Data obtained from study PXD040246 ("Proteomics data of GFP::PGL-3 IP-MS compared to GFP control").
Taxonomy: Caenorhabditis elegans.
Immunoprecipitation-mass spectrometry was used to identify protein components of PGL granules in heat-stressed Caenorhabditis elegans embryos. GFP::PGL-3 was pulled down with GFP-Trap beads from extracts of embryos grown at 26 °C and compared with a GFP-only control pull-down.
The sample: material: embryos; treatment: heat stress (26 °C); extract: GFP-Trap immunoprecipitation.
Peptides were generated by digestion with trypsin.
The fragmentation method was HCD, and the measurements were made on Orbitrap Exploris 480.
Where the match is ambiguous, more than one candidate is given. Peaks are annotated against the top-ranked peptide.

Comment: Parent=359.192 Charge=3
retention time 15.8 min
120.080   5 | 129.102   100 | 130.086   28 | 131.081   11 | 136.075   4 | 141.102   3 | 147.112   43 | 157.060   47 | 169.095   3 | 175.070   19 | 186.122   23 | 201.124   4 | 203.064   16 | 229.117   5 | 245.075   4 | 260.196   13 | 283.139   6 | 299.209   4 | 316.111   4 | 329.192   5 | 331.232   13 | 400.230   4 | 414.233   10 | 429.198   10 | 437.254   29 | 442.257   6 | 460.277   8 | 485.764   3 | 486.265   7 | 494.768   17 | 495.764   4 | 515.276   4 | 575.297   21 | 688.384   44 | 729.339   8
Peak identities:
- 147.112: y1
- 260.196: y2
- 331.232: y3
- 460.277: y4
- 575.297: y5
- 688.384: y6
- 437.254: y8++
- 494.768: y9++
- 203.064: b2
- 129.102: y1-H2O
- 130.086: y1-NH3
- 400.230: y7-NH3++
- 485.764: y9-H2O++
- 175.070: a2
- 186.122: internal-GK
- 201.124: internal-LD-CO
- 229.117: internal-LD
- 245.075: internal-DE
- 299.209: internal-GKL
- 316.111: internal-DEA
- 414.233: internal-DGKL
- 429.198: internal-LDEA
Peptide candidates:
* SDGKLDEAIK (confidence 99%)
Mods: none; Chemical formula: C45H78N12O18; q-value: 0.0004; Protein match: COP9 signalosome complex subunit 2 (csn-2, O01422); Residues whose order the peaks leave open: G3-K4